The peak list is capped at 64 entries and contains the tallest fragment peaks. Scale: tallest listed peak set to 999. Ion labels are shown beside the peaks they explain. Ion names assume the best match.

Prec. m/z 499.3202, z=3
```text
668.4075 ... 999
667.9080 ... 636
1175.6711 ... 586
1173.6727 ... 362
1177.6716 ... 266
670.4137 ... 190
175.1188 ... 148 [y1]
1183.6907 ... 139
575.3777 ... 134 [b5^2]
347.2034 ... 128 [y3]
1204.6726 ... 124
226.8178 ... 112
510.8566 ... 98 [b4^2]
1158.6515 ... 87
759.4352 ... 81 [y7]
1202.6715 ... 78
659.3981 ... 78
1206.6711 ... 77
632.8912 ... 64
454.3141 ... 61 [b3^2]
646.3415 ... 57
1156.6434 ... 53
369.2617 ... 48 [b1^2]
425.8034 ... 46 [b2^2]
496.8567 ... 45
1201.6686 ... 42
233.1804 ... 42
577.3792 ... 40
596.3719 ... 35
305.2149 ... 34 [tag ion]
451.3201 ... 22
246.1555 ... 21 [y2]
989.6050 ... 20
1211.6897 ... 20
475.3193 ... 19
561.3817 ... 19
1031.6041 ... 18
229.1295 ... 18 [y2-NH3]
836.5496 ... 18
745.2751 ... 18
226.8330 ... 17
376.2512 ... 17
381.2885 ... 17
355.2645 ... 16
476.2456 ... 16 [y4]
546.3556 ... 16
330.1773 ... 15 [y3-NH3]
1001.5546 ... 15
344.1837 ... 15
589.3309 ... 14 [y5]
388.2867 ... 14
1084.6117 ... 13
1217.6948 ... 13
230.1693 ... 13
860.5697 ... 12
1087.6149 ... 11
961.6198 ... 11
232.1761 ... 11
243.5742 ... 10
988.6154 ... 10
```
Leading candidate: [+304.2071]-K[+304.2071]IGLETAR (99%)
Elemental formula: C54[13C]14H120N14[15N]4O18
Calculated mass: 1494.9379 Da
Intensity explained: 16%
Bonds covered: 7 of 7
Observed mass: 1494.939 Da

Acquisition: Enzyme used for proteolysis: trypsin. Acquisition instrument: Orbitrap Fusion Lumos.